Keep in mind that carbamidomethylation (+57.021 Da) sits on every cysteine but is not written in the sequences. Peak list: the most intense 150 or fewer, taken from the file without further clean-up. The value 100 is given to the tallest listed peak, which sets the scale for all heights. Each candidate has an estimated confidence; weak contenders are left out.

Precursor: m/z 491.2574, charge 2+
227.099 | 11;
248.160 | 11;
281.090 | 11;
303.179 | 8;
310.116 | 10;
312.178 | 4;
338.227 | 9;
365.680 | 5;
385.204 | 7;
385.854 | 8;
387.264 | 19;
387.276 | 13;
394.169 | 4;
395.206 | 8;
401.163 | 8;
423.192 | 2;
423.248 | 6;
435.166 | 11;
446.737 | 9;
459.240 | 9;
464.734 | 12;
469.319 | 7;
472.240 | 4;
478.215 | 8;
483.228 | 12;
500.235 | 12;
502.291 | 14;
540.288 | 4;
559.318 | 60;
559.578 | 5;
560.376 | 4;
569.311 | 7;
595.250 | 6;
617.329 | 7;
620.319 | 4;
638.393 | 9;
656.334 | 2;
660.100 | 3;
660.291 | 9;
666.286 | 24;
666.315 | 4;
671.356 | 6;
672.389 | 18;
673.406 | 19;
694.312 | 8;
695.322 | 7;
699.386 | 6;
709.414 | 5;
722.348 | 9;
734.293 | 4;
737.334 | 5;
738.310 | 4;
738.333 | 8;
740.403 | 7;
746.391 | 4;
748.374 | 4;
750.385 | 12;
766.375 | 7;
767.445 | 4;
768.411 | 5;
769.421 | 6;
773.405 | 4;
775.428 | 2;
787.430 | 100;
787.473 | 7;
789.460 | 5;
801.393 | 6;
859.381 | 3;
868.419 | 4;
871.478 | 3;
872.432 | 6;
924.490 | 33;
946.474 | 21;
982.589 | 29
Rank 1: GHDIGDVIR [very high, 99%]
Mods: none | Chemical formula: C41H68N14O14 | Precursor error: -3.8 ppm | Intensity explained: 35% | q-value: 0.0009 | Protein's organism: Caulobacter vibrioides
Labelled peaks: 387.276 y3 | 502.291 y4 | 559.318 y5 | 787.430 y7 | 924.490 y8 | 310.116 b3 | 423.192 b4 | 595.250 b6 | 694.312 b7 | 769.421 y7-H2O | 395.206 a4 | 401.163 internal-DIGD

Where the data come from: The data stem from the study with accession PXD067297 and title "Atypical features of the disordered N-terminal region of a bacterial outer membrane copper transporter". Sample organism: Caulobacter vibrioides NA1000. Conditions of this sample: strain: NA1000; medium: PYE. Proteins were proteolysed with trypsin. What were the spectra measured on? timsTOF Pro.